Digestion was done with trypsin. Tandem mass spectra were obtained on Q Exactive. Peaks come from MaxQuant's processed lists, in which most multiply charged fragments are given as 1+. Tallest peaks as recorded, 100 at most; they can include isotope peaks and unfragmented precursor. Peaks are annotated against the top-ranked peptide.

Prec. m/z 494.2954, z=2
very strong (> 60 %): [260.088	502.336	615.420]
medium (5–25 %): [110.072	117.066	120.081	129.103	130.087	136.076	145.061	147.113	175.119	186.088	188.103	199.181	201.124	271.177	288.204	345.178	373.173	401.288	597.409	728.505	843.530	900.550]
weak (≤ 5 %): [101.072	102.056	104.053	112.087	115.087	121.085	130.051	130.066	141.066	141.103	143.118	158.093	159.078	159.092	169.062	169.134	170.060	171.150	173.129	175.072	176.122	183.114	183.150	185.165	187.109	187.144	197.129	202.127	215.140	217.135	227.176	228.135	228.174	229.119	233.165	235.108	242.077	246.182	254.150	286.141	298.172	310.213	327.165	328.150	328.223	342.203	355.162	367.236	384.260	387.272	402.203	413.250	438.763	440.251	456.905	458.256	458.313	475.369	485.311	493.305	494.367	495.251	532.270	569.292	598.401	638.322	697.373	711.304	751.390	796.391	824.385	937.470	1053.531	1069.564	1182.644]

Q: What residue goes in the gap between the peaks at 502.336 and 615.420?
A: It works out to 113.084, which fits leucine or isoleucine (L/I) (residue mass 113.084).

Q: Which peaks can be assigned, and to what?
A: [(175.119, "y1 +R"), (288.204, "y2 +L"), (401.288, "y3 +L"), (502.336, "y4 +T"), (615.420, "y5 +L"), (728.505, "y6 +I"), (843.530, "y7 +D"), (900.550, "y8 +G"), (145.061, "b2 +SG"), (260.088, "b3 +D"), (373.173, "b4 +I"), (158.093, "y1-NH3"), (271.177, "y2-NH3"), (384.260, "y3-NH3"), (485.311, "y4-NH3"), (597.409, "y5-H2O"), (242.077, "b3-H2O"), (355.162, "b4-H2O"), (569.292, "b6-H2O"), (117.066, "a2"), (345.178, "a4"), (187.144, "internal LT-CO"), (197.129, "internal LT-H2O"), (199.181, "internal IL-CO"), (201.124, "internal DI-CO"), (215.140, "internal LT"), (227.176, "internal IL"), (229.119, "internal DI"), (286.141, "internal GDI"), (310.213, "internal ILT-H2O"), (328.223, "internal ILT"), (342.203, "internal DIL"), (112.087, "immonium R-NH3"), (176.122, "y1 isotope"), (202.127, "internal DI-CO isotope")]

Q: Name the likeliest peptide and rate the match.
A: SGDILTLLR, 99%

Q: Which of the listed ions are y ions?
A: y1, y2, y3, y4, y5, y6, y7 and y8.

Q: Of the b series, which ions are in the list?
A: b2, b3 and b4.

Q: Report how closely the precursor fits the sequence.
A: m/z (calc) = 494.2953; error = +0.2 ppm.

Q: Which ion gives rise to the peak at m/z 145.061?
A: m/z: 145.061 | Ion: b2 | Description: the first 2 residues (SG), charge 1+